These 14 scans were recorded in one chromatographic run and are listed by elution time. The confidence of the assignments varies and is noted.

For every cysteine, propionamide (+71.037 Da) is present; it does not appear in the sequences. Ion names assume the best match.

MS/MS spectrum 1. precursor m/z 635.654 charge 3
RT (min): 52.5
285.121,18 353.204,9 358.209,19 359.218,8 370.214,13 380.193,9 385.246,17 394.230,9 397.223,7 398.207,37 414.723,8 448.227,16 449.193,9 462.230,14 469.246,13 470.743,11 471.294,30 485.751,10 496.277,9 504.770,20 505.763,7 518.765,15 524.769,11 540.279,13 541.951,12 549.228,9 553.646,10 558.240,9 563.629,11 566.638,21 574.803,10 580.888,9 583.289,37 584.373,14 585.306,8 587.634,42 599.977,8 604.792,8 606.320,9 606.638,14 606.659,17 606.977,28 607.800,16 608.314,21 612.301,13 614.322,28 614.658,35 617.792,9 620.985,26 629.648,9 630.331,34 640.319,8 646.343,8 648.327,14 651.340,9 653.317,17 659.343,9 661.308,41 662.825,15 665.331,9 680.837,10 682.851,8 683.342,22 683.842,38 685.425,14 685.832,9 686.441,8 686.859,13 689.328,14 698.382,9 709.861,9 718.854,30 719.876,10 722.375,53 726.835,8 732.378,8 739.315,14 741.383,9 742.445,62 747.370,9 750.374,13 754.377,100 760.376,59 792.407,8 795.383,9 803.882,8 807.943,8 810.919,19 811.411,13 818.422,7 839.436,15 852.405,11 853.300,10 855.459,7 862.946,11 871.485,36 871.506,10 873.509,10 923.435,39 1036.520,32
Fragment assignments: y8²⁺ (524.769); y11²⁺ +MSV (683.342); y12²⁺ +A (718.854); y13²⁺ +A (754.377); y14²⁺ +I (810.919); y15²⁺ +G (839.436); b4 (285.121); b5 +I (398.207); b6 +A (469.246); b7 +A (540.279); y5-H2O (630.331); y11-CH4SO²⁺ (651.340); y12-CH4SO²⁺ (686.859); y12-H2O²⁺ (709.861); y13-CH4SO²⁺ (722.375); b5-H2O (380.193); b8-H2O (653.317); precursor-CH4SO³⁺ (614.322); precursor-H2O³⁺ (629.648); precursor-CH4SO³⁺ M+1 (614.658)
Top hit: S(-18.01)GTGIAAMSVM(+15.99)RPEQIMK
Reliability: 20%
Alternatives: SGT(-18.01)GIAAMSVMRPEQIM(+15.99)K [10%]; S(-18.01)GTGIAAMSVMRPEQIM(+15.99)K [10%]
Localization is not certain.

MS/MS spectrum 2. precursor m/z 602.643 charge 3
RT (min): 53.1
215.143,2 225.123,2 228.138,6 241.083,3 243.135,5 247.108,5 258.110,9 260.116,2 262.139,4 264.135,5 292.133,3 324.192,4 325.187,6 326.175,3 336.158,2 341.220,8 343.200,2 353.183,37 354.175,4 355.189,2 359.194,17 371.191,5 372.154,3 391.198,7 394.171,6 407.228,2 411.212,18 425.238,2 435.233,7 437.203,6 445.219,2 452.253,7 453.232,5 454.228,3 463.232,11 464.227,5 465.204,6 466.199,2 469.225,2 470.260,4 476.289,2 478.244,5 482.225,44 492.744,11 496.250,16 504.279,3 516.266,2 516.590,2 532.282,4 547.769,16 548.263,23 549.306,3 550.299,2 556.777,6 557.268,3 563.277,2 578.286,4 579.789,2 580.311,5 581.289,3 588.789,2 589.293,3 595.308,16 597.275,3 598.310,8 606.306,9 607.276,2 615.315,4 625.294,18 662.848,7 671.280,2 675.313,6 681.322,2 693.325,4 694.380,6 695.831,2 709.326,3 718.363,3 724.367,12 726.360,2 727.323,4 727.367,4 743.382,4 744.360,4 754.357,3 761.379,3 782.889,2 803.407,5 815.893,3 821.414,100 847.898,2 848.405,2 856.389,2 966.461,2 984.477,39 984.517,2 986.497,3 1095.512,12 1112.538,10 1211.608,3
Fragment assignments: y2 +DK (262.139); y3 +P (359.194); y4 +H (496.250); y5 +E (625.294); y6 +V (724.367); y7 +P (821.414); y7²⁺ (411.212); y8 +Y (984.477); y8²⁺ (492.744); y9 +Q (1112.538); y9²⁺ (556.777); y10 +V (1211.608); y10²⁺ (606.306); y11²⁺ +L (662.848); y12²⁺ +E (727.367); b2 +(-18.01)-EL (225.123); b3 +Q (353.183); b4 +E (482.225); b5 +L (595.308); b6 +V (694.380); y4-H2O (478.244); y5-H2O (607.276); y6-NH3²⁺ (354.175); y7-H2O (803.407); y8-H2O (966.461); y9-NH3 (1095.512); y9-H2O²⁺ (547.769); y9-NH3²⁺ (548.263); y12-H2O²⁺ (718.363); y13-NH3²⁺ (782.889); b3-NH3 (336.158); b5-NH3 (578.286); a3 (325.187); a4 (454.228); EL internal (243.135); QE internal (258.110); LVQ internal (341.220); LQE internal (371.191); VQY internal (391.198); PVEH internal (463.232); QELV internal (470.260); LVQY internal (504.279); PVEHPD internal (675.313)
Top hit: (-18.01)-ELQELVQYPVEHPDK
Reliability: 70%

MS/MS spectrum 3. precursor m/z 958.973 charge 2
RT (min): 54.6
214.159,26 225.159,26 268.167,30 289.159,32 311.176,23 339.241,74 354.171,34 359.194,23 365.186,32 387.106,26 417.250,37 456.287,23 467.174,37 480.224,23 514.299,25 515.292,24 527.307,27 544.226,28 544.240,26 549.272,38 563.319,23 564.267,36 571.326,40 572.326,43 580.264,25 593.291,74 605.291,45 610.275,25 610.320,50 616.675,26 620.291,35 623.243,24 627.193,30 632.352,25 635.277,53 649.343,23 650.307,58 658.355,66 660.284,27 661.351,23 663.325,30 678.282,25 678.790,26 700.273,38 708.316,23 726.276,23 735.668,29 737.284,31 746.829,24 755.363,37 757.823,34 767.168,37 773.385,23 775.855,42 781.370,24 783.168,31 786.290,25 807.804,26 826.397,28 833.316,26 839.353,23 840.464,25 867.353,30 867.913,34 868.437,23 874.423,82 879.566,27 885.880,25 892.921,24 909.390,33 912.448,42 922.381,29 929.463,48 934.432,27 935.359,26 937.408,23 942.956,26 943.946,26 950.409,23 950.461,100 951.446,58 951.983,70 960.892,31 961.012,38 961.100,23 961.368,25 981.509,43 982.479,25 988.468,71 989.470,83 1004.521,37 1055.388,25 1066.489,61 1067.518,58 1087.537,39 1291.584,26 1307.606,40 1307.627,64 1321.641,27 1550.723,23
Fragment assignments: y3 +ELR (417.250); y4 +P (514.299); y5 +G (571.326); y6 +S (658.355); y7 +D (773.385); y8 +T (874.423); y9 +N (988.468); y10 +V (1087.537); y12 +GY (1307.627); y14 +NE (1550.723); y14²⁺ (775.855); b3 +GPI (268.167); b6 +VNE (610.320); b9 +GYV (929.463); y7-H2O (755.363); b6-NH3 (593.291); b7-H2O (649.343); b7-NH3 (650.307); b9-NH3 (912.448); precursor-NH3²⁺ (950.461); y9 M+1 (989.470)
Top hit: GPIVNEGYVNTDSGPELR
Reliability: 99%
Mods: none | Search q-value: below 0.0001 | Termini: one end was not made by the enzyme

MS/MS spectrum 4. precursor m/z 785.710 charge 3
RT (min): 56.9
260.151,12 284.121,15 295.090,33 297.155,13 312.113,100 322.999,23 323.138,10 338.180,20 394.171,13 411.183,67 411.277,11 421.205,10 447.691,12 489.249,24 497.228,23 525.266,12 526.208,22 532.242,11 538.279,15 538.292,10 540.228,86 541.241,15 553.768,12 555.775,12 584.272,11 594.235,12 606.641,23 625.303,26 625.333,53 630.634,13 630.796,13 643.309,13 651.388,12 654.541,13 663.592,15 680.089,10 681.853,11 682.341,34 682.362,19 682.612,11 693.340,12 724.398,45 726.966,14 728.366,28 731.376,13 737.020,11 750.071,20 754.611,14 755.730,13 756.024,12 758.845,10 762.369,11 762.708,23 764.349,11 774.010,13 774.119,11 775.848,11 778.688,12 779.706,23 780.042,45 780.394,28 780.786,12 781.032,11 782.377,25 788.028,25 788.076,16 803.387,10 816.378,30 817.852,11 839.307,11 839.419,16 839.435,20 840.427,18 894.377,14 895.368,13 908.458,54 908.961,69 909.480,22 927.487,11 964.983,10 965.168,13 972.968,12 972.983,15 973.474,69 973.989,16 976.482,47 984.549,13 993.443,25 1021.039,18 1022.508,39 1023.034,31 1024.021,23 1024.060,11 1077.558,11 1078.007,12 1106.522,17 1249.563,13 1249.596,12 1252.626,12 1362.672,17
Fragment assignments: y2 +YR (338.180); y4 +SI (538.292); y5 +S (625.333); y6 +V (724.398); y7 +D (839.419); y8 +H (976.482); y9²⁺ +V (538.279); y10 +C (1249.596); y10²⁺ (625.303); y11 +I (1362.672); y11²⁺ (681.853); y12²⁺ +V (731.376); y15²⁺ +PEQ (908.458); y16²⁺ +E (972.983); y17²⁺ +V (1022.508); b2 +CH (312.113); b3 +V (411.183); b4 +E (540.228); b7 +PEQ (894.377); b7²⁺ (447.691); b8 +V (993.443); b8²⁺ (497.228); b9 +I (1106.522); b9²⁺ (553.768); b12²⁺ +CVH (758.845); b13²⁺ +D (816.378); a2 (284.121); precursor-H2O³⁺ (779.706); precursor-NH3³⁺ (780.042); CVHD internal (526.208); y15²⁺ M+1 (908.961)
Top hit: CHVEPEQVICVHDVSSIYR
Reliability: 99%
Mods: only the fixed ones | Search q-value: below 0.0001 | Termini: one end was not made by the enzyme

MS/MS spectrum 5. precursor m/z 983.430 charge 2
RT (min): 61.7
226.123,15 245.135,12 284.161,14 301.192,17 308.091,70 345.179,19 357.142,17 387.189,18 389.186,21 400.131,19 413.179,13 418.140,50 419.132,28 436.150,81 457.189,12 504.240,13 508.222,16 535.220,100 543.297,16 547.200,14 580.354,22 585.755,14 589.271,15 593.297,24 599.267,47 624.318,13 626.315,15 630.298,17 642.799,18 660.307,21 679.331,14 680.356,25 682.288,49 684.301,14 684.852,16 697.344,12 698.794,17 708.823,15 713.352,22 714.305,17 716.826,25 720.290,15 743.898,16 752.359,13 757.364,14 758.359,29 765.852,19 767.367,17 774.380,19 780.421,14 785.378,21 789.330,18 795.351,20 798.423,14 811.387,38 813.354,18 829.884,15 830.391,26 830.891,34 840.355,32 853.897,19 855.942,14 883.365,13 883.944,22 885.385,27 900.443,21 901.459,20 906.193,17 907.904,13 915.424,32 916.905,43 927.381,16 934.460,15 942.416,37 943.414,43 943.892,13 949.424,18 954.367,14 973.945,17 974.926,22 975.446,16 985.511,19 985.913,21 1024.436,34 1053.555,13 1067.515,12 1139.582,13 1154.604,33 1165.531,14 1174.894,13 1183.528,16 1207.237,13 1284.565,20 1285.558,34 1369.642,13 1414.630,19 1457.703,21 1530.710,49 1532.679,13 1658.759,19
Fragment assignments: y2 +CD (308.091); y3 +Q (436.150); y4 +V (535.220); y5 +F (682.288); y7 +GT (840.355); y8 +S (927.381); y9 +P (1024.436); b5 (543.297); b6 +H (680.356); b8 +M(+15.99)D (942.416); b11 +PSG (1183.528); b12 +T (1284.565); b12²⁺ (642.799); b14 +FV (1530.710); b14²⁺ (765.852); b15 +Q (1658.759); b15²⁺ (829.884); b16²⁺ +C (916.905); y3-H2O (418.140); b11-H2O (1165.531); b13-NH3 (1414.630); b16-H2O²⁺ (907.904); precursor-NH3²⁺ (974.926); DPSG internal (357.142); HM(+15.99)D internal (400.131); FHM(+15.99)D internal (547.200); b15²⁺ M+1 (830.391); b15²⁺ M+2 (830.891); b8 M+1 (943.414)
Top hit: GPQLFHM(+15.99)DPSGTFVQCD
Reliability: 98%
Mods: oxidation on M7 | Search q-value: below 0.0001 | Termini: one end was not made by the enzyme

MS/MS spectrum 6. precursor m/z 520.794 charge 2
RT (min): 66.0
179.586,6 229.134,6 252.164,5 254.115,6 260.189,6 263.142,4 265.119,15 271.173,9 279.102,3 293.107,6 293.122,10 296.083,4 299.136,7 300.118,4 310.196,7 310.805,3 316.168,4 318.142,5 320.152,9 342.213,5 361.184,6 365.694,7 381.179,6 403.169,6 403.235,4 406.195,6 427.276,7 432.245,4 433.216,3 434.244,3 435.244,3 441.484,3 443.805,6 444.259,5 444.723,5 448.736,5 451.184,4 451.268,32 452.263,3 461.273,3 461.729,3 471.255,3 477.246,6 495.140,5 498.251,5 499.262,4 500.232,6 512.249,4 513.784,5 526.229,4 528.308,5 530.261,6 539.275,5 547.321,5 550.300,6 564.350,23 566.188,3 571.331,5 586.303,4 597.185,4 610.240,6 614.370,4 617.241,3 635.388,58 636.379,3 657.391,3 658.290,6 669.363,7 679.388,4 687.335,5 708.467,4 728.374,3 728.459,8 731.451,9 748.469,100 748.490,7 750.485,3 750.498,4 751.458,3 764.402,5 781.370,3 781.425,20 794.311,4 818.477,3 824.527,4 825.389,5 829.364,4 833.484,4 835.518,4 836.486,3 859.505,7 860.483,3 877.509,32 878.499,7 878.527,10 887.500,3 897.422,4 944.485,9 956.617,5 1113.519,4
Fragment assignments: y3 +YLR (451.268); y4 +L (564.350); y5 +A (635.388); y6 +L (748.469); y7 +E (877.509); b3 +YEL (406.195); y2-NH3 (271.173); y3-NH3 (434.244); y4-NH3 (547.321); y6-NH3 (731.451); y7-H2O (859.505); y7-NH3 (860.483); a2 (265.119); LALY internal (461.273)
Top hit: YELALYLR
Reliability: 99%
Mods: none | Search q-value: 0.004 | Termini: one end was not made by the enzyme

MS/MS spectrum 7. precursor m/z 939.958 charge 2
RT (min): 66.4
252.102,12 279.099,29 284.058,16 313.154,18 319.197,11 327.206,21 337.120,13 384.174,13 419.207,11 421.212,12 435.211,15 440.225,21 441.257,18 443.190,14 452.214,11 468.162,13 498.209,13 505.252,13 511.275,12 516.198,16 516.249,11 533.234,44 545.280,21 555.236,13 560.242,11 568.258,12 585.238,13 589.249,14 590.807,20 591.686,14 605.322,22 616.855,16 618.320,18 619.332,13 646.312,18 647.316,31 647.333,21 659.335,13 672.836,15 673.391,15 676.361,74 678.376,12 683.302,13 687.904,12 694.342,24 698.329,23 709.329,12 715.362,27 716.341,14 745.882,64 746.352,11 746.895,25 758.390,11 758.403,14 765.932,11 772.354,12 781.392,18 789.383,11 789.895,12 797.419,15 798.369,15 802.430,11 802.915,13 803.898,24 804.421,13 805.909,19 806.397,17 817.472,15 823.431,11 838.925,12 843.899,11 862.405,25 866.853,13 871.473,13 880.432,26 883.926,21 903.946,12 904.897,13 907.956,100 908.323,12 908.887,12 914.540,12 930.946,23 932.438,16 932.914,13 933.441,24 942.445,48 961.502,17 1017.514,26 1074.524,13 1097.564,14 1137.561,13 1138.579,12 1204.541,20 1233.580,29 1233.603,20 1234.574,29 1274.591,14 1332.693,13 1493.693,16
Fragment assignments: y5 (605.322); y6 +A (676.361); y7 +F (823.431); y9 +GH (1017.514); y11 +SE (1233.580); y13 +M(+15.99)I (1493.693); y14²⁺ +L (803.898); b5 (533.234); b6 +I (646.312); b8 +SE (862.405); b12 (1274.591); y6-NH3 (659.335); y7-NH3 (806.397); y16-H2O²⁺ (880.432); b7-NH3 (716.341); b16-H2O²⁺ (843.899); precursor-CH4SO²⁺ (907.956); precursor-H2O²⁺ (930.946); y11 M+1 (1234.574)
Top hit: TGNLM(+15.99)ISEGHFASETIR
Reliability: 99%
Mods: oxidation on M5 | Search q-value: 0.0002 | Termini: one end was not made by the enzyme

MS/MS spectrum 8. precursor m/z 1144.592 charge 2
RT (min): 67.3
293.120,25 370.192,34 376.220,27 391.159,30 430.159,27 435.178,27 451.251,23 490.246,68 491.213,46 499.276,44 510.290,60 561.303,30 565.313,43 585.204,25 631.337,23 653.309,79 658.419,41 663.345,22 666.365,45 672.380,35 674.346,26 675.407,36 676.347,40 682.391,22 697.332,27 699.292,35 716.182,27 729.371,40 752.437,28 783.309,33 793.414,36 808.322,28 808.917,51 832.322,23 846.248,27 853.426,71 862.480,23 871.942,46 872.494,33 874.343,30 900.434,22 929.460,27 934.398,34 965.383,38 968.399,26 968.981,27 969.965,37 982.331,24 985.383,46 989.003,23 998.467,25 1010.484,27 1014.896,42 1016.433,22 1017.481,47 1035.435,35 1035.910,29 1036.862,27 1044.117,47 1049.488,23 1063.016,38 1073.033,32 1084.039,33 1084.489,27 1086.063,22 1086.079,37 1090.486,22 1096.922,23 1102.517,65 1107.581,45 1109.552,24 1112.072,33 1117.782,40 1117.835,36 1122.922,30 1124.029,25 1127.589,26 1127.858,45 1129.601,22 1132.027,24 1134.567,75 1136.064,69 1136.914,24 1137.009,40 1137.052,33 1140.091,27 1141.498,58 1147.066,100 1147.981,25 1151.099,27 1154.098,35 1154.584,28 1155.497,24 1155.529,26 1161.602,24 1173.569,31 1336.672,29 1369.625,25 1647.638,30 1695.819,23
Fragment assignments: y4 (490.246); y5 +Y (653.309); y7 +SI (853.426); b7 (793.414); b10 +NSI (1107.581); b12 +TQ (1336.672); b5-H2O (510.290); b19-NH3²⁺ (1063.016); precursor-NH3²⁺ (1136.064)
Top hit: ALETLHQNSITQVSIYEVDK
Reliability: 50%

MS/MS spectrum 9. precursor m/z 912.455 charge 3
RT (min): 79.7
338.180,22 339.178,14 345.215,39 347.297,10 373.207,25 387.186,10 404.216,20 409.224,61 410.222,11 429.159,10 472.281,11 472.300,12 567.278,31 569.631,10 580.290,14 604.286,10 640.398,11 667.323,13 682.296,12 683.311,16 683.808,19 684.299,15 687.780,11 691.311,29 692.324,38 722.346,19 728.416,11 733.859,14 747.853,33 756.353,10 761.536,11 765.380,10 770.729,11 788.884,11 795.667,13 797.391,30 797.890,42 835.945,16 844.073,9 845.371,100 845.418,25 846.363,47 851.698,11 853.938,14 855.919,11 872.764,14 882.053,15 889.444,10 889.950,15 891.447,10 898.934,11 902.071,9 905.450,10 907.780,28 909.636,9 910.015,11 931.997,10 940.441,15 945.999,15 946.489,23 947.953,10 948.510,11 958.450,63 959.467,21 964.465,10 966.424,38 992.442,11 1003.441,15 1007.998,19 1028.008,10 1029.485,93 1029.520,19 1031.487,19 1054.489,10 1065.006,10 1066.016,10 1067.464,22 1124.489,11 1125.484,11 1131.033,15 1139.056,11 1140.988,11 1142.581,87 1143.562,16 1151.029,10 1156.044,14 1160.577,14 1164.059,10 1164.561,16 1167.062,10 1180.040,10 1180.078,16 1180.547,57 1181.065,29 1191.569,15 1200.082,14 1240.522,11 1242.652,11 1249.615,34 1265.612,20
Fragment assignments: y3 +QEK (404.216); y4 +Y (567.278); y5 +D (682.296); y6 +Y (845.371); y7 +L (958.450); y8 +A (1029.485); y9 +L (1142.581); y18²⁺ (1065.006); b7 (722.346); b9 +DE (966.424); b10 +T (1067.464); b11 +G (1124.489); b13²⁺ +KE (691.311); b14²⁺ +L (747.853); b15²⁺ +V (797.391); b16²⁺ +L (853.938); b17²⁺ +A (889.444); b18²⁺ +L (945.999); y3-NH3 (387.186); y7-H2O (940.441); b3-H2O (338.180); b4-H2O (409.224); b15-NH3²⁺ (788.884); b16-NH3²⁺ (845.418); b15²⁺ M+1 (797.890); b17²⁺ M+1 (889.950); b11 M+1 (1125.484)
Top hit: QQVAPT(-18.01)DDETGKELVLALYDYQEK
Reliability: 20%
Alternatives: QQVAPTDDETGKE(-18.01)LVLALYDYQEK [20%]; QQVAPTDDET(-18.01)GKELVLALYDYQEK [10%]; QQVAPTDD(-18.01)ETGKELVLALYDYQEK [5%]
Localization is not certain.

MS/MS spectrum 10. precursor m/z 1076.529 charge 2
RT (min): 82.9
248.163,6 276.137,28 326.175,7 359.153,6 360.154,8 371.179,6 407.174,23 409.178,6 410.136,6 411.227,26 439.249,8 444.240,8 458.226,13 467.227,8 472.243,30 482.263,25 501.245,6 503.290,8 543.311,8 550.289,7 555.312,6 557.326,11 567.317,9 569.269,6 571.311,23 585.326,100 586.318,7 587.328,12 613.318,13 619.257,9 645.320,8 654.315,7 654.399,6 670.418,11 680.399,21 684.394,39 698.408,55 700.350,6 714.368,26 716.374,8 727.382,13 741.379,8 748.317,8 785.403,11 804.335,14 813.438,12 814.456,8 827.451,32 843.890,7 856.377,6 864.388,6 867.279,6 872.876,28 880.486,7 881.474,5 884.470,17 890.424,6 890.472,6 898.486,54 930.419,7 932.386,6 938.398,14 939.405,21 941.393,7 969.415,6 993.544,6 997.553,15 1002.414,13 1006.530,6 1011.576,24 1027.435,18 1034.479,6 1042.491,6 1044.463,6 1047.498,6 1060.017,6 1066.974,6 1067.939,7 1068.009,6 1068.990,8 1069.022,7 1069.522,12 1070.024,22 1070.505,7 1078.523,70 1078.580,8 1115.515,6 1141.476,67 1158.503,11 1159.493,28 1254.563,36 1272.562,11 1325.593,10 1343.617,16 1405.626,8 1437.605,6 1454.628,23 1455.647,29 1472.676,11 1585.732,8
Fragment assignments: y2 +TK (248.163); y3 +Y (411.227); y4 +A (482.263); y8 (930.419); y9 +N (1044.463); y10 +N(-17.03) (1141.476); y11 +I (1254.563); y12 +A (1325.593); y13 +E (1454.628); b4 (472.243); b5 +L (585.326); b6 +I (698.408); b7 +E (827.451); b8 +A (898.486); b9 +I (1011.576); y7-NH3 (856.377); y9-NH3 (1027.435); y13-NH3 (1437.605); b3-H2O (326.175); b5-H2O (567.317); b6-H2O (680.399); b8-H2O (880.486); b8-NH3 (881.474); b9-H2O (993.544); a5 (557.326); a6 (670.418); precursor-NH3²⁺ (1068.009); TEQ internal (359.153)
Top hit: ITEQLIEAIN(-17.03)NGDFEAYTK
Reliability: 55%
Alternatives: ITEQLIEAINN(-17.03)GDFEAYTK [20%]
Localization is not certain.

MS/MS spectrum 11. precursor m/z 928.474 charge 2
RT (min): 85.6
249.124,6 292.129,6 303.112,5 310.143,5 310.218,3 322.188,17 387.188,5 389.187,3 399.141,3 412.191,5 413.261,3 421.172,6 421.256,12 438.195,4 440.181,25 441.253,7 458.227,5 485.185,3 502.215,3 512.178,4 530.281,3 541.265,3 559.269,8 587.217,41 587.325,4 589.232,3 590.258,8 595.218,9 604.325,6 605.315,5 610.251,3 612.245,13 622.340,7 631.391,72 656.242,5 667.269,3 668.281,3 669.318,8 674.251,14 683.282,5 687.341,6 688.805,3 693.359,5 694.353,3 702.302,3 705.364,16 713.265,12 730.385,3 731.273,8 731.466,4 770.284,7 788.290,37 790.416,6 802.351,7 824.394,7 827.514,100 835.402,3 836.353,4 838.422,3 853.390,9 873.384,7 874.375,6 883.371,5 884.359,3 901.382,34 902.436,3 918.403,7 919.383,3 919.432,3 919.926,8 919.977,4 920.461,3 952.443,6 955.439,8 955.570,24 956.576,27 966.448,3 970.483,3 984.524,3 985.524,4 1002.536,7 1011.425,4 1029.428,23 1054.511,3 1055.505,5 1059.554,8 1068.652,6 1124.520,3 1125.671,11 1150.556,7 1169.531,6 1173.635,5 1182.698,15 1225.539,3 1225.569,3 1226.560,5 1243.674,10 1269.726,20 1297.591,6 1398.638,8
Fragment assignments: y2 +FR (322.188); y3 +V (421.256); y5 +PI (631.391); y7 +PV (827.514); y8 +Q (955.570); y9 +L (1068.652); y10 +G (1125.671); y11 +G (1182.698); y12 +S (1269.726); b4 (587.217); b5 +S (674.251); b6 +G (731.273); b7 +G (788.290); b8 +L (901.382); b9 +Q (1029.428); b11 +PV (1225.569); b5-H2O (656.242); b6-H2O (713.265); b7-H2O (770.284); b8-H2O (883.371); b9-H2O (1011.425); a8 (873.384); precursor-NH3²⁺ (919.977); y8 M+1 (956.576)
Top hit: (+27.99)-TYYMSGGLQPVPIVFR
Reliability: 90%
Mods: formylation on the N-terminus | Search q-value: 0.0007

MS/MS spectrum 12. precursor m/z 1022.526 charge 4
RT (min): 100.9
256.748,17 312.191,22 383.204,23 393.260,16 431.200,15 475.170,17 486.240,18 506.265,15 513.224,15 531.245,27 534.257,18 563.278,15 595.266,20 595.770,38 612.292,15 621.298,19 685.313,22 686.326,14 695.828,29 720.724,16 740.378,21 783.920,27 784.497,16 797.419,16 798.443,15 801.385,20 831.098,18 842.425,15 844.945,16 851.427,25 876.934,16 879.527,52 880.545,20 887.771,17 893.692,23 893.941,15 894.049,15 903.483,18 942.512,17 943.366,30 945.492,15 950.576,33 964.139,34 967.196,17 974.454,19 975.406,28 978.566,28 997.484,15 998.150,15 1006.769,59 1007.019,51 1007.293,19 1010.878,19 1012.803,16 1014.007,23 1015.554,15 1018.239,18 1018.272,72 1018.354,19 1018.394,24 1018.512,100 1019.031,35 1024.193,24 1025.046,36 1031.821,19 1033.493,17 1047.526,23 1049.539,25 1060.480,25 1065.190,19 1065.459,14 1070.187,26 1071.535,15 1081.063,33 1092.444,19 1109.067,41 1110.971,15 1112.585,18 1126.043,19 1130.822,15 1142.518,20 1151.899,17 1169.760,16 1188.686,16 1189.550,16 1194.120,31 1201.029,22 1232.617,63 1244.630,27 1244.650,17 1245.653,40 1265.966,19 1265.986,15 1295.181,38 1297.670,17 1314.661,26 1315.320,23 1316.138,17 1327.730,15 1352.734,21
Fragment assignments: y7 (879.527); y8 +A (950.576); y11 +ETF (1327.730); y20²⁺ (1109.067); y22²⁺ +GL (1194.120); y23²⁺ +T (1244.650); b9 (1060.480); b10 +E (1189.550); b10²⁺ (595.266); b21²⁺ (1126.043); b28³⁺ (997.484); b30³⁺ +FA (1070.187); y19-H2O²⁺ (1071.535); b12-H2O²⁺ (685.313); precursor-NH3⁴⁺ (1018.272)
Top hit: (+27.99)-VMDRPGNYVEPTIVTGLGHDASIAHTETFAPILYVFK
Reliability: 30%

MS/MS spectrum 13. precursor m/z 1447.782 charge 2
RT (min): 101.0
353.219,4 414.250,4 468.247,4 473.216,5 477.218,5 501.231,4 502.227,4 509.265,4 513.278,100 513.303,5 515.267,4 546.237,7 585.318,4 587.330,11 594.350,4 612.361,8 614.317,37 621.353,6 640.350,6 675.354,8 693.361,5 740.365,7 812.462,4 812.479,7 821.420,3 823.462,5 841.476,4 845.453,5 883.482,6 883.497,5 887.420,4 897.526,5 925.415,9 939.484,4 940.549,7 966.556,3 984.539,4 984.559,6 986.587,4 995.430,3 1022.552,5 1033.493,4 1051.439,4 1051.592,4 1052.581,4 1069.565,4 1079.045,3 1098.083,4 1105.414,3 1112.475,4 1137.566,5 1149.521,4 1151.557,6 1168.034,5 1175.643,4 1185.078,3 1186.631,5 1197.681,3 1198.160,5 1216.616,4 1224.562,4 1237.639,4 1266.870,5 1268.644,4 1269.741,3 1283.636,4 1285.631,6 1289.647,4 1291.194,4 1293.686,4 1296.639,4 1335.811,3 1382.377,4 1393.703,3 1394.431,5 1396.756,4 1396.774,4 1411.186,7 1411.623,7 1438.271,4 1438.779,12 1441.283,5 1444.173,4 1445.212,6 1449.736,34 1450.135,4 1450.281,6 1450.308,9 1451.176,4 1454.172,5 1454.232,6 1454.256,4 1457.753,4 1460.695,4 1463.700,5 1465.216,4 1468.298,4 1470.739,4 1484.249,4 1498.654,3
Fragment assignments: y5 (513.278); y8 +TVV (812.462); y9 +A (883.497); y10 +T (984.539); y23²⁺ (1197.681); b6 (501.231); b7 +I (614.317); b10 +PIN(+0.98) (939.484); b11 +I (1052.581); b13 +SE (1268.644); y10-H2O (966.556); b8-H2O (693.361); precursor-H2O²⁺ (1438.779)
Top hit: VGSAADIPIN(+0.98)ISETDLSLLTATVVPPSGR
Reliability: 40%
Alternatives: VGSAADIPINISETDLSLLTATVVPPSGR selected as M+1 [5%]
The extra dalton could be deamidation or an isotope peak.

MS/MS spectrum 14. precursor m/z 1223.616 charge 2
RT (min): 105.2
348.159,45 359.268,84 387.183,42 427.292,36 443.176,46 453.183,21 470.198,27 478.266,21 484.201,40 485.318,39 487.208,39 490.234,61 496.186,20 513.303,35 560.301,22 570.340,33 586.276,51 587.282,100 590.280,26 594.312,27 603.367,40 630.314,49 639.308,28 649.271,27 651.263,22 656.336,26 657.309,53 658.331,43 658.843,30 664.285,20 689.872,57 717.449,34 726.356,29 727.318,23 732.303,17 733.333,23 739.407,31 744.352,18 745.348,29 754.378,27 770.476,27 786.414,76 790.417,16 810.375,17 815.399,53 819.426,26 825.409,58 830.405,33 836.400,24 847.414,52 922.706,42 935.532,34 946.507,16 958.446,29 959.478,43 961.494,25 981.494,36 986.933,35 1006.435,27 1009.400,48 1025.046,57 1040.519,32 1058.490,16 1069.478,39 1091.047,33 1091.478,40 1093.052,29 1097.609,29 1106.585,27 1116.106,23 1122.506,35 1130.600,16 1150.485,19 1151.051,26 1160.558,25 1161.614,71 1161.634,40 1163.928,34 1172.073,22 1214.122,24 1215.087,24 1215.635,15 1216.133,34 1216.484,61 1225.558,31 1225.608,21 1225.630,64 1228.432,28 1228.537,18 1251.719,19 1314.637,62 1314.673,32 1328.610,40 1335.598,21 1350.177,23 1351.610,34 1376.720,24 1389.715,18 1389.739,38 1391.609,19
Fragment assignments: y3 +IVK (359.268); y7 (717.449); y11 (1161.614); y13 +VE (1389.715); b3 +NWW (487.208); b4 +V (586.276); b5 +A (657.309); b6 +S (744.352); b8 +VD (958.446); y8-H2O (770.476); b5-H2O (639.308); b6-NH3 (727.318); b7-H2O (825.409); precursor-NH3²⁺ (1215.087)
Top hit: NWWVASVDVVEN(+0.98)EEASASIIVK
Reliability: 25%

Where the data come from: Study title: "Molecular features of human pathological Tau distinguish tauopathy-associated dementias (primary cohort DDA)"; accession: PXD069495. Taxonomy: Homo sapiens. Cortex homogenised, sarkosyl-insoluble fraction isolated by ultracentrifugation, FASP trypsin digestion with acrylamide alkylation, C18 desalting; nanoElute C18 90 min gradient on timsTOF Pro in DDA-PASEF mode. Conditions of this sample: material: cerebral cortex; clinical group: chronic traumatic encephalopathy; extract: sarkosyl-insoluble fraction. Proteins were cut into peptides with trypsin. Acquisition instrument: timsTOF Pro.